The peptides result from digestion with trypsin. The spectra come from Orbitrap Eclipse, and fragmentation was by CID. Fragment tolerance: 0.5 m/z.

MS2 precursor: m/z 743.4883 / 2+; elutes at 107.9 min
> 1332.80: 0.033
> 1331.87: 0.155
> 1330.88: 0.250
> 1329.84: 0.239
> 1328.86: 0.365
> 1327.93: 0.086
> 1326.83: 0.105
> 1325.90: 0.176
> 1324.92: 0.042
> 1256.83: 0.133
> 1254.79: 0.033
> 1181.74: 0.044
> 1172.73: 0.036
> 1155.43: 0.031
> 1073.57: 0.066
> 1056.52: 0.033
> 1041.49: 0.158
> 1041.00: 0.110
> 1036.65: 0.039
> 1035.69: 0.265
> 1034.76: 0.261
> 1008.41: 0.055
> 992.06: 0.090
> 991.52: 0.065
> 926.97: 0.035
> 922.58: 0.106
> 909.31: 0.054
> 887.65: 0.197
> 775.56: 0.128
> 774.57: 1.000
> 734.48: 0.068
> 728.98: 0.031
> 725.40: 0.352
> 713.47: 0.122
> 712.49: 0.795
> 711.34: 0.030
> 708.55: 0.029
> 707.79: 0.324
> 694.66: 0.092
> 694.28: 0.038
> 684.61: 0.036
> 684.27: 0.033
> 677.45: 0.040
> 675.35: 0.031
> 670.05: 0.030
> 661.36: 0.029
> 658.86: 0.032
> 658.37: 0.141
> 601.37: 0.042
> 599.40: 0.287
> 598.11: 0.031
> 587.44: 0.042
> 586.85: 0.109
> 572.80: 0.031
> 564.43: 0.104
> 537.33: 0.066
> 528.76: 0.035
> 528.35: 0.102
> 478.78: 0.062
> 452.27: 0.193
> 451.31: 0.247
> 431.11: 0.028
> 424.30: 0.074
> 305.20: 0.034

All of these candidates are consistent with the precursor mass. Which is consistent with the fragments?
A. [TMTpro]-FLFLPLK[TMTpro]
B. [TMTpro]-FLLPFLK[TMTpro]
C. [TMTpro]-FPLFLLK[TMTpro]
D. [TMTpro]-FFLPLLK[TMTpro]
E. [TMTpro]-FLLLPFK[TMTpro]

[TMTpro]-FFLPLLK[TMTpro], candidate D.

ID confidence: secure
Peak annotations: 451.31 y1+, 564.43 y2+, 677.45 y3+, 774.57 y4+, 887.65 y5+, 1034.76 y6+, 452.27 b1+, 599.40 b2+, 712.49 b3+, 922.58 b5+, 1035.69 b6+, 424.30 a1+, 684.61 a3+, 734.48 parent-H2O++, 713.47 b3+ iso1, 775.56 y4+ iso1, 1036.65 b6+ iso1